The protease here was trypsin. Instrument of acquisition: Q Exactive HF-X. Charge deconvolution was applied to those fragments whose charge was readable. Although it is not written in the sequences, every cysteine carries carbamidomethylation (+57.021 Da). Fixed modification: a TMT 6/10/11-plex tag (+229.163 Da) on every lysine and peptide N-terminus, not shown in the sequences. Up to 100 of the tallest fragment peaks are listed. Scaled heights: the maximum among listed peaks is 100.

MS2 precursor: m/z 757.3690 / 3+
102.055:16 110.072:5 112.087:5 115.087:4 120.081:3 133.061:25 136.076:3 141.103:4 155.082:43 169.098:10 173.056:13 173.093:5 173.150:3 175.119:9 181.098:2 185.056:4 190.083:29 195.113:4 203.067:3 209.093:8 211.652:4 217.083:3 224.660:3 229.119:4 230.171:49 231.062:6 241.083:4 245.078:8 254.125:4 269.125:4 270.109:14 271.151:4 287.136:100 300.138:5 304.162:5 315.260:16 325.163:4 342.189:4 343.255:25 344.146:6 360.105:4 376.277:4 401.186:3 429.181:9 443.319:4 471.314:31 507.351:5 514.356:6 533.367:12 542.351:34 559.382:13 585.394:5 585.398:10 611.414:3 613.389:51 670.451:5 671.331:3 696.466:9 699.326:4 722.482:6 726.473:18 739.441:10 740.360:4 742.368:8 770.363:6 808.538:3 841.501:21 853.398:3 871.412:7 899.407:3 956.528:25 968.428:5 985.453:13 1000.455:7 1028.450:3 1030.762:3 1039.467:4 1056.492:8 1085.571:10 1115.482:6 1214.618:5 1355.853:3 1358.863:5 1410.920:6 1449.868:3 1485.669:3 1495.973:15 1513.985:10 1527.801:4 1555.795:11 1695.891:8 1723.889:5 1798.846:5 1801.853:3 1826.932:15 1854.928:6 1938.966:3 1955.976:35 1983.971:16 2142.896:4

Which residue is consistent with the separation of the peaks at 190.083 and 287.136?
The gap is 97.053, which matches proline (P), residue mass 97.053.

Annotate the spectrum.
{"133.061": "y1 +N", "190.083": "y2 +G", "287.136": "y3 +P", "871.412": "y8", "985.453": "y10 +GG", "1056.492": "y11 +A", "343.255": "b1 +L", "471.314": "b2 +Q", "542.351": "b3 +A", "613.389": "b4 +A", "726.473": "b5 +L", "841.501": "b6 +D", "956.528": "b7 +D", "1085.571": "b8 +E", "1214.618": "b9 +E", "1555.795": "b13", "1723.889": "b15 +PA", "1854.928": "b16 +M", "1983.971": "b17 +E", "173.056": "y2-NH3", "269.125": "y3-H2O", "270.109": "y3-NH3", "853.398": "y8-H2O", "968.428": "y10-NH3", "1039.467": "y11-NH3", "315.260": "a1", "443.319": "a2", "514.356": "a3", "585.394": "a4", "1527.801": "a13", "1695.891": "a15", "1826.932": "a16", "1955.976": "a17", "141.103": "int. PA-CO", "155.082": "int. PG", "169.098": "int. PA", "203.067": "int. DD-CO", "217.083": "int. DE-CO", "229.119": "int. LD", "231.062": "int. DD", "245.078": "int. DE", "271.151": "int. GGR", "300.138": "int. PAM", "342.189": "int. AGGR", "344.146": "int. LDD", "360.105": "int. DDE", "429.181": "int. PAME", "102.055": "E immonium", "112.087": "R-NH3 immonium", "230.171": "tag ion"}

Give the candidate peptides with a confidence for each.
LQAALDDEEAGGRPAMEPGN
Certainty: confident, 99%

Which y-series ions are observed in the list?
y1, y2, y3, y8, y10 and y11.

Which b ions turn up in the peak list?
b1, b2, b3, b4, b5, b6, b7, b8, b9, b13, b15, b16 and b17.

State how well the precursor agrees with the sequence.
The mass error is +0.2 ppm, as the calculated m/z is 757.3689.